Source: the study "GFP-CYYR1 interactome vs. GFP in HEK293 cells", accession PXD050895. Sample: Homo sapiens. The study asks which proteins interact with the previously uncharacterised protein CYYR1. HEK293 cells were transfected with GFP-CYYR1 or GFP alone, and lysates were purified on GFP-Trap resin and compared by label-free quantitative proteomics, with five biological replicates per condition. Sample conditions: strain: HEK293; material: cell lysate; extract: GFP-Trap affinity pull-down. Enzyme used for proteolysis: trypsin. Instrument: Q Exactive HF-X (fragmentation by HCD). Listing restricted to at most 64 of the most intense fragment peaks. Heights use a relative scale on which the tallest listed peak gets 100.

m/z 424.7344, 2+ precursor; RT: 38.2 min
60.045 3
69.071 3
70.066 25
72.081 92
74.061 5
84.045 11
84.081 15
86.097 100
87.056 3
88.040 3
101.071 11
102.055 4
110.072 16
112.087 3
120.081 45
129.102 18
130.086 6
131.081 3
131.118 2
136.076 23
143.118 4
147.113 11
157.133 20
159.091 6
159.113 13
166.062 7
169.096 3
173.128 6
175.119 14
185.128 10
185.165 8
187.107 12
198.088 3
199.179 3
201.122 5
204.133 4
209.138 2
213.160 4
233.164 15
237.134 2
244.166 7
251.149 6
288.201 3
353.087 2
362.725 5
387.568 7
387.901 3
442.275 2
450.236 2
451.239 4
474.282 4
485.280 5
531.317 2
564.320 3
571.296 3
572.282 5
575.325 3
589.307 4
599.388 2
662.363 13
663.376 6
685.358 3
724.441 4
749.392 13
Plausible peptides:
1) VSSTWLR, probability 0.99
Modifications: none | Chemical formula: C38H61N11O11 | Calculated mass: 847.4552 Da | Error: -1.1 ppm | Explained intensity: 44% | Backbone bonds with an ion: 6 of 6 | Protein match: Uncharacterized protein CXorf38 (CXorf38, Q8TB03) | Location: 173-179 | Species: Homo sapiens | Residues whose order the peaks leave open: none
Annotated peaks: 175.119: y1, 288.201: y2, 474.282: y3, 575.325: y4, 662.363: y5, 749.392: y6, 187.107: b2, 169.096: b2-H2O, 159.113: a2, 60.045: immonium S, 72.081: immonium V, 74.061: immonium T, 86.097: immonium L/I, 112.087: immonium R-NH3, 159.091: immonium W